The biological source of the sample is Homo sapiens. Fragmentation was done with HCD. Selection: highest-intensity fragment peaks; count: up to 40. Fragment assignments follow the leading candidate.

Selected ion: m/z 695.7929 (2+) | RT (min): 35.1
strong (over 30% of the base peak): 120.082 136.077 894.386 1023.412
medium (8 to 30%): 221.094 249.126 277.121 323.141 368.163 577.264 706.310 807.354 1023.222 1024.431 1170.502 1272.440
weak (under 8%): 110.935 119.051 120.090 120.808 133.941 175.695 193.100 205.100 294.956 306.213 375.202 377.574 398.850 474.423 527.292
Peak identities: 375.202: y_3, 577.264: y_5, 706.310: y_6, 807.354: y_7, 894.386: y_8, 1170.502: y_10, 221.094: b_2, 368.163: b_3, 193.100: a_2, 205.100: int(GF), 249.126: int(FE-CO), 277.121: int(FE), 120.082: imm F, 136.077: imm Y
Proposed sequence: YGFESTESDNNK, 0.99
Mods: none; Formula: C58H83N15O25; Theoretical neutral mass: 1389.5685 Da; Share of listed intensity explained: 73%; Cleavages seen: 7 of 11